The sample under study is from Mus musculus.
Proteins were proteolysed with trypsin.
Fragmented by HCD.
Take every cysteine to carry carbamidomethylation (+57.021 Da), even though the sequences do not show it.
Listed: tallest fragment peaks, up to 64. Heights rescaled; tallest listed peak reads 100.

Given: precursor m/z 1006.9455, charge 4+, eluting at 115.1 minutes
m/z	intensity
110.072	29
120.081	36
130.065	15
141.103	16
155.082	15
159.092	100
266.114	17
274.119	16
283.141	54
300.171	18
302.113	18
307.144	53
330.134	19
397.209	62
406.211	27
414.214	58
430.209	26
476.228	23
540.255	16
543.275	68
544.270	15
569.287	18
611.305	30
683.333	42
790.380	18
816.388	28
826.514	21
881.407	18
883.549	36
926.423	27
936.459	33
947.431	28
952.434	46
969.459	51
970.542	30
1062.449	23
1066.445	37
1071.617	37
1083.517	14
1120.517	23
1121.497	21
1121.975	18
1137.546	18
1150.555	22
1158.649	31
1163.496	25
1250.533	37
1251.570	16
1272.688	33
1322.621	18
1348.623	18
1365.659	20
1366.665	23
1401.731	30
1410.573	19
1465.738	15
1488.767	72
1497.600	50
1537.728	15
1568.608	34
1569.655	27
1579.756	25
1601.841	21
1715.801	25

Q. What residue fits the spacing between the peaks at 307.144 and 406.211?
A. The gap comes to 99.067. The residue that fits is valine (V), residue mass 99.068.

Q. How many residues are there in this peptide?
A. 34 residues long.

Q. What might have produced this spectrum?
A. (+26)-QQFPFHSAPALDVDWQSNNTFASCSTDMCIHVCK
Confidence: 85%
Lower-ranked matches: -

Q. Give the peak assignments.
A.
110.072,immonium H
120.081,immonium F
155.082,b1
159.092,immonium W
266.114,b2-NH3
274.119,int(DW-CO)
283.141,b2
302.113,int(DW)
307.144,y2
397.209,int(PALD)
406.211,y3
430.209,b3
476.228,b8-H2O^2
540.255,int(PFHSA)
543.275,y4
569.287,b10^2
611.305,int(PALDVD)
683.333,b12^2
790.380,b14^2
816.388,y6
881.407,b7-NH3
947.431,y7
952.434,b8-NH3
969.459,b8
1062.449,y8
1066.445,y18^2
1120.517,b10-NH3
1137.546,b10
1163.496,y9
1250.533,y10
1348.623,b12-NH3
1365.659,b12
1366.665,b12 M+1
1410.573,y11
1497.600,y12
1579.756,b14